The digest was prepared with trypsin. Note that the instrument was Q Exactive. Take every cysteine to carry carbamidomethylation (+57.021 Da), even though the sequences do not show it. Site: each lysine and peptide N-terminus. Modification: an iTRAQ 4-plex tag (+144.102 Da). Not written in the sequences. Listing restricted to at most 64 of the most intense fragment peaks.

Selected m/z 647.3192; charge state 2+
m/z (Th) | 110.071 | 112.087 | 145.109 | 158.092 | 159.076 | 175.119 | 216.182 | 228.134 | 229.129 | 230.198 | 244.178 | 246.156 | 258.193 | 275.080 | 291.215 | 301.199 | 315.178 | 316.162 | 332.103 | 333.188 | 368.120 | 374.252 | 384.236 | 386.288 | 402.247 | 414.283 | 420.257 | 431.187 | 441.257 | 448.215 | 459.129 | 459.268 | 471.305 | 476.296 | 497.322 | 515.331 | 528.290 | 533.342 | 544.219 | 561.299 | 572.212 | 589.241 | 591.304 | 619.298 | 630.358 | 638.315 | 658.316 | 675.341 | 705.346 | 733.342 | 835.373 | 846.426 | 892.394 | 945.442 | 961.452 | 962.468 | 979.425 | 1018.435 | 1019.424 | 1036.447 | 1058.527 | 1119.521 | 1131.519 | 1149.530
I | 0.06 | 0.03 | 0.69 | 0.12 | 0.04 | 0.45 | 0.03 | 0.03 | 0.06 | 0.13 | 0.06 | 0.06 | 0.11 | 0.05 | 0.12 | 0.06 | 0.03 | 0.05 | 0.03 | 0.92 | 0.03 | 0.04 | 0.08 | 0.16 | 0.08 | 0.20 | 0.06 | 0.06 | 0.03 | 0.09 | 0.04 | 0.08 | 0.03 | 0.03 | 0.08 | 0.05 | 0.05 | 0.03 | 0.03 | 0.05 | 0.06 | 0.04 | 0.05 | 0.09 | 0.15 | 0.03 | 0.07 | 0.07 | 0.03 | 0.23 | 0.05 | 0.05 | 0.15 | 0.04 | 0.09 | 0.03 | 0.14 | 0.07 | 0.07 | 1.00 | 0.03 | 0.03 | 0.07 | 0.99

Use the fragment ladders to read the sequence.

Precursor: m/z 647.3192; charge: 2+; neutral mass: 1292.624 Da.

Beginning at water plus a proton (19.018), read the y ions from the C-terminus:
y1 175.119: +156.101 = R
y2 246.156: +71.037 = A
y3 333.188: +87.032 = S
y4 448.215: +115.027 = D
y5 561.299: +113.084 = L/I
y6 675.341: +114.042 = N
y7 835.373: +160.032 = C(+57.02)
y8 892.394: +57.021 = G
y9 979.425: +87.031 = S
y10 1036.447: +57.022 = G
Mass difference, last y ion to MH+: 257.18 = L/I with the terminal +144.10

b ladder as read from the N-terminus, with a proton (1.007) as the base:
b1 258.193: +257.186 = L/I with the terminal +144.10
b3 402.247: +144.054 = a gap that may be G + S (this step gives no order)
b4 459.268: +57.021 = G
b5 619.298: +160.030 = C(+57.02)
b6 733.342: +114.044 = N
b7 846.426: +113.084 = L/I
b8 961.452: +115.026 = D
b10 1119.521: +158.069 = a gap that may be A + S, or G + T (this step gives no order)
Gap from the last b ion to MH+ - H2O: 156.10 = R

Result: IGSGCNLDSAR, 1292.626 Da (calculated). The mass differences alone cannot distinguish L from I.

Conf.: confident
Identified fragments: 1036.447 y10; 333.188 y3; 145.109 cleaved tag; 175.119 y1; 733.342 b6; 892.394 y8; 979.425 y9; 230.198 a1; 158.092 y1-NH3; 258.193 b1; 961.452 b8; 448.215 y4; 619.298 b5; 384.236 b3-H2O; 402.247 b3; 459.268 b4; 658.316 y6-NH3; 1019.424 y10-NH3; 675.341 y6; 1018.435 y10-H2O; 246.156 y2; 229.129 y2-NH3; 431.187 y4-NH3; 561.299 y5; 591.304 a5; 835.373 y7; 846.426 b7; 316.162 y3-NH3; 275.080 internal CN; 374.252 a3; 159.076 internal SA; 315.178 y3-H2O; 228.134 internal NL; 332.103 internal GCN; 638.315 precursor-H2O++; 112.087 immonium R-NH3; 441.257 b4-H2O; 705.346 a6; 1119.521 b10